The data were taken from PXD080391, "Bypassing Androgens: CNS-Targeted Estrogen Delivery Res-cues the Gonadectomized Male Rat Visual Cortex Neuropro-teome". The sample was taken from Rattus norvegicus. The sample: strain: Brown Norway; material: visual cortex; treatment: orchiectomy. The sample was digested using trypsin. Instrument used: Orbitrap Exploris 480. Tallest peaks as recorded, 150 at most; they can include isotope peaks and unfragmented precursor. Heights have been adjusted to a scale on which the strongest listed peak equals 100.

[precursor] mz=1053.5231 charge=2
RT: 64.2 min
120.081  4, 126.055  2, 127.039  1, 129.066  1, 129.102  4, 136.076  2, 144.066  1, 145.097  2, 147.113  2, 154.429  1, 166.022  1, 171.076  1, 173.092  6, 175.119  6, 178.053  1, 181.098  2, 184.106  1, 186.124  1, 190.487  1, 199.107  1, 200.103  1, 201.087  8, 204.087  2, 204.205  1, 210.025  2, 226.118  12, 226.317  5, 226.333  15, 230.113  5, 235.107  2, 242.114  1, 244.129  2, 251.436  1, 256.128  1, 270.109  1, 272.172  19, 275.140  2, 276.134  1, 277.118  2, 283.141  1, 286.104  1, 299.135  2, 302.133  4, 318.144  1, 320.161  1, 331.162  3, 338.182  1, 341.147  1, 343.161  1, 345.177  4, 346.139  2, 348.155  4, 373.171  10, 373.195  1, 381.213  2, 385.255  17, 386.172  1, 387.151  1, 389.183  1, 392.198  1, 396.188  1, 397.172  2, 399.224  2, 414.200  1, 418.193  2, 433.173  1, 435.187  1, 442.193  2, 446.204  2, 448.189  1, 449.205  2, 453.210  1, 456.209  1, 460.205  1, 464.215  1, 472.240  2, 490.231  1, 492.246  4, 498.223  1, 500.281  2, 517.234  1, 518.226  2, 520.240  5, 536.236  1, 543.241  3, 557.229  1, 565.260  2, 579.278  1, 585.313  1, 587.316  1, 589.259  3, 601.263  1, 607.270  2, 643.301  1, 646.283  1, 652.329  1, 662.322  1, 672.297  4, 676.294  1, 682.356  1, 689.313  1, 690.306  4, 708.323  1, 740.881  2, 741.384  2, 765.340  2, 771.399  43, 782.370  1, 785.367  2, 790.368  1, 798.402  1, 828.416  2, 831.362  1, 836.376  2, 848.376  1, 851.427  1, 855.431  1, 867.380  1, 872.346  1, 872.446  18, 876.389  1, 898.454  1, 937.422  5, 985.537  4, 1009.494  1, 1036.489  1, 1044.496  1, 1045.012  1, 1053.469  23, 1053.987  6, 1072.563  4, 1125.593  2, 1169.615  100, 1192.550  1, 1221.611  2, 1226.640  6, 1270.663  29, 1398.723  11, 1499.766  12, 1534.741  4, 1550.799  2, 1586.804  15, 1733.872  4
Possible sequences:
1) ATAEFSTQTPSLTPSSDIPR	0.99
PTMs: none; Elemental formula: C90H144N24O34; Error: +1.9 ppm; Intensity explained: 69%; Bond coverage: 17 of 19; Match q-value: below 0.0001; Protein match: Protein bassoon (Bsn, O88778); Organism: Rattus norvegicus; Measured neutral mass: 2105.032 Da; Stretches of unproven order: A1-T2, P14-S15
Peak identities: 1169.615 y11; 771.399 y7; 1270.663 y12; 272.172 y2; 872.446 y8; 385.255 y3; 1586.804 y15; 226.118 b3-H2O; 1499.766 y14; 1398.723 y13; 373.171 b4; 201.087 internal AE; 175.119 y1; 173.092 b2; 520.240 b5; 937.422 b9; 230.113 internal TQ; 302.133 internal TAE; 1733.872 y16; 348.155 internal AEF; 345.177 a4; 1072.563 y10; 690.306 b7-H2O; 985.537 y9; 492.246 a5; 120.081 imm(F); 589.259 b6-H2O; 331.162 internal TQT; 607.270 b6; 836.376 b8; 145.097 a2; 449.205 internal TAEF; 418.193 internal STQT; 244.129 b3; 500.281 y4; 399.224 internal TPSL; 235.107 internal FS; 277.118 internal EF; 181.098 internal TP-H2O; 587.316 y5; 1045.012 prec-NH3(2+); 708.323 b7; 435.187 internal AEFS; 464.215 internal FSTQ; 414.200 internal QTPS; 579.278 a6; 199.107 internal TP; 585.313 y11(2+); 1009.494 y19-NH3(2+); 387.151 internal PSSD